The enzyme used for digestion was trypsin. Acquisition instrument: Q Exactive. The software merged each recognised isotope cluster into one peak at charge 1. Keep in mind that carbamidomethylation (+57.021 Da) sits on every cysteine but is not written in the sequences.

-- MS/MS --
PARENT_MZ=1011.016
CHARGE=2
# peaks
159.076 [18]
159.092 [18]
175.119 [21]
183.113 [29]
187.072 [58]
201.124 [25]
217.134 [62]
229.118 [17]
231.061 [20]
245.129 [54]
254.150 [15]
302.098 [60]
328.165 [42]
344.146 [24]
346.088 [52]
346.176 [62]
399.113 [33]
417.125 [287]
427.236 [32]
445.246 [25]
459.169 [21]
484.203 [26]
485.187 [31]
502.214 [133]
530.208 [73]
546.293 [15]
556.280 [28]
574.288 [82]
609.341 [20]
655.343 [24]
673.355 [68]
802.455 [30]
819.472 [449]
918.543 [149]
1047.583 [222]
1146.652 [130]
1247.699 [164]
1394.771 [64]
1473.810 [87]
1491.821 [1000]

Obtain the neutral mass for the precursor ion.
M = (m/z − 1.00728) × 2 = 2020.017 Da.

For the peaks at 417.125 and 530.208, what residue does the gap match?
Subtraction gives 113.083, which matches the residue mass of leucine or isoleucine (L/I) (113.084).

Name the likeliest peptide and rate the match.
  ADDDIPFTVEVPLGTIYR - 0.99

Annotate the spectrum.
159.076 -> a2 | 175.119 -> y1 | 183.113 -> int(TV-H2O) | 187.072 -> b2 | 201.124 -> int(TV) | 217.134 -> int(PF-CO) | 229.118 -> int(DI) | 231.061 -> int(DD) | 245.129 -> int(PF) | 302.098 -> b3 | 328.165 -> int(PFT-H2O) | 344.146 -> int(DDI) | 346.088 -> int(DDD) | 346.176 -> int(PFT) | 399.113 -> b4-H2O | 417.125 -> b4 | 445.246 -> int(PFTV) | 459.169 -> int(DDDI) | 502.214 -> a5 | 530.208 -> b5 | 574.288 -> int(PFTVE) | 609.341 -> y5 | 673.355 -> int(PFTVEV) | 819.472 -> y7 | 918.543 -> y8 | 1047.583 -> y9 | 1146.652 -> y10 | 1247.699 -> y11 | 1394.771 -> y12 | 1473.810 -> y13-H2O | 1491.821 -> y13